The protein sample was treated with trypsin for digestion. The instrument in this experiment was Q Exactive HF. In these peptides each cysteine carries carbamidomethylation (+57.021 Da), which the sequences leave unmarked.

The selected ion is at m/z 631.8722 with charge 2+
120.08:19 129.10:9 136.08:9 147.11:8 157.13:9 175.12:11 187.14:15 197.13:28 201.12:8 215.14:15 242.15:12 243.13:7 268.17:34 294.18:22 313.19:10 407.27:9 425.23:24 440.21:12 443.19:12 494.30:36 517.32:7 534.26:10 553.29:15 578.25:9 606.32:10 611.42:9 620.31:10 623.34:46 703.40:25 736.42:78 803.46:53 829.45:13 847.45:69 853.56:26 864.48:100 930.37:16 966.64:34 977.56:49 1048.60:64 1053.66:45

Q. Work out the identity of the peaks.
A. 120.08 imm F; 129.10 y(1)-H2O+; 147.11 y(1)+; 187.14 a(2)+; 197.13 b(2)-H2O+; 201.12 internal SI; 215.14 b(2)+; 242.15 internal IQ; 243.13 internal IE; 268.17 b(3)-H2O+; 294.18 y(2)+; 313.19 internal AIQ; 407.27 y(3)+; 494.30 y(4)+; 623.34 y(5)+; 736.42 y(6)+; 847.45 y(7)-NH3+; 864.48 y(7)+; 977.56 y(8)+; 1048.60 y(9)+

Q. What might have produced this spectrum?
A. LTAIQIESIFK
Conf.: secure, 99%
Lower-ranked matches: -

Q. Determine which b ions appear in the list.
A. b2.

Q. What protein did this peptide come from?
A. Uncharacterized protein (PPAR00522_LOCUS7560, A0A7S0UX95, Polytomella parva), residues 42 to 52.